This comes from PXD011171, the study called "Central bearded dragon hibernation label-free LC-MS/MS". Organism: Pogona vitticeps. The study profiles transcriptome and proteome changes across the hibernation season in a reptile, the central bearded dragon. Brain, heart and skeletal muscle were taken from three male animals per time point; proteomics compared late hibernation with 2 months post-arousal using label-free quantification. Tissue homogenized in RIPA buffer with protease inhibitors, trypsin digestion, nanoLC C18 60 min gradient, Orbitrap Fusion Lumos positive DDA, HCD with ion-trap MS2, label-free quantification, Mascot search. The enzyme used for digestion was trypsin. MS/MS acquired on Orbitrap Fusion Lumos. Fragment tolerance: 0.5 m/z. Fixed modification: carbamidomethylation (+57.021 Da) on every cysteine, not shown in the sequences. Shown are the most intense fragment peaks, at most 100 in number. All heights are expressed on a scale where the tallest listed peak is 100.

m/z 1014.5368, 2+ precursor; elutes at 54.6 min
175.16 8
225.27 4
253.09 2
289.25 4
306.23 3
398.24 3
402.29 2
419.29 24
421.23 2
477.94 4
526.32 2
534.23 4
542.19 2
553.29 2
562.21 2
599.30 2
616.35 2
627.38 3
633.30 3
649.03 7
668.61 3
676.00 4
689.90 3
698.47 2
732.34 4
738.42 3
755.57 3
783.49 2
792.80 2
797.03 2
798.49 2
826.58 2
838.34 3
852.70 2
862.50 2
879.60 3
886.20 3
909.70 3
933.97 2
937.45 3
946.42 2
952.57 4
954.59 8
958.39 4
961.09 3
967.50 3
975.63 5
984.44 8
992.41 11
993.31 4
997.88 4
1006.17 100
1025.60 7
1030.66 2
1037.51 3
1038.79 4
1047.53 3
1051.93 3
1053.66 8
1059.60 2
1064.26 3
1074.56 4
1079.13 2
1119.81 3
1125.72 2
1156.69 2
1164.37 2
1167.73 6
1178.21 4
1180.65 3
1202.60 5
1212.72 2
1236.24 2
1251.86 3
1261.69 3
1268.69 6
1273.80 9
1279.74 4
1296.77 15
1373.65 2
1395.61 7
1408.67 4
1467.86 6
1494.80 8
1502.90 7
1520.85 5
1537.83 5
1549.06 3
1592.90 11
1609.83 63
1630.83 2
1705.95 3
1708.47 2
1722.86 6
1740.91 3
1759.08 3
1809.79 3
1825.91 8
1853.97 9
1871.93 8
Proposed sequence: RLQQTQAQVNEVVDIMR (0.99)
Modifications: none; Chemical formula: C84H146N28O28S; Monoisotopic mass: 2027.0582 Da; Precursor mass error: +0.4 ppm; Explained intensity: 48%; Bond coverage: 15 of 16; Protein match: Vesicle-associated membrane protein 2-like (LOC110078709, A0ABM5G319); Location: 32-48; Species: Pogona vitticeps; Residues whose order the peaks leave open: L2-Q3
Peak annotations: y1 = 175.16; y2 = 306.23; y3 = 419.29; y4 = 534.23; y5 = 633.30; y6 = 732.34; y8 = 975.63; y9 = 1074.56; y10 = 1202.60; y11 = 1273.80; y13 = 1502.90; y14 = 1630.83; y16 = 1871.93; b3 = 398.24; b4 = 526.32; b5 = 627.38; b6 = 755.57; b7 = 826.58; b8 = 954.59; b9 = 1053.66; b10 = 1167.73; b11 = 1296.77; b13 = 1494.80; b14 = 1609.83; b15 = 1722.86; b16 = 1853.97; y2-NH3 = 289.25; y3-NH3 = 402.29; y5-NH3 = 616.35; y15-H2O = 1740.91; b2-NH3 = 253.09; b6-NH3 = 738.42; b8-NH3 = 937.45; b11-NH3 = 1279.74; b14-NH3 = 1592.90; b15-NH3 = 1705.95; a7 = 798.49; a9 = 1025.60; a11 = 1268.69